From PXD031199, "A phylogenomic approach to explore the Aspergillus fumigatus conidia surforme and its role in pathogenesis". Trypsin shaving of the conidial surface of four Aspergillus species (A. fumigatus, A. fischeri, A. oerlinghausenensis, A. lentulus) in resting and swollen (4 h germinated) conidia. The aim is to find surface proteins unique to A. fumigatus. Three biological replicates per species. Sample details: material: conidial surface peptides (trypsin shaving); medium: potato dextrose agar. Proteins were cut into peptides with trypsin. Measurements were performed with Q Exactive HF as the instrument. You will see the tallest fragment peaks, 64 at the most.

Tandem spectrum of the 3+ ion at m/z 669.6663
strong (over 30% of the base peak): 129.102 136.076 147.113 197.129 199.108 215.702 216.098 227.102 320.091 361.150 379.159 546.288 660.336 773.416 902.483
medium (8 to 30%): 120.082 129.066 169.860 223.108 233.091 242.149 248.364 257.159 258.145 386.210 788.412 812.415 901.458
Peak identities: y_1 +K 147.113, y_5 546.288, y_6 +N 660.336, y_7 +L 773.416, y_9 +GA 901.458, b_3 +YSQ 379.159, y_1-H2O 129.102, y_2-H2O 257.159, y_2-NH3 258.145, y_3-H2O 386.210, b_2-H2O 233.091, b_3-H2O 361.150, a_2 223.108, internal GA 129.066, internal PE-CO 199.108, internal SQ 216.098, internal PE 227.102, internal QL 242.149, Imm-Y 136.076
Sequence: YSQLQPEIM(+15.99)GALNAAEQK
Assignment confidence: highly likely, 90%
Lower-ranked matches: none in contention
Formula: C86H139N23O30S
Precursor error: -0.4 ppm
Matched intensity: 69%
Bonds covered: 6 of 17
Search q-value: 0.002
Observed mass: 2005.977 Da
Cleavage: one end was not made by the enzyme
Order not fixed by the main ion series: Y1-Q3, L4-M9, G10-A11, A14-Q17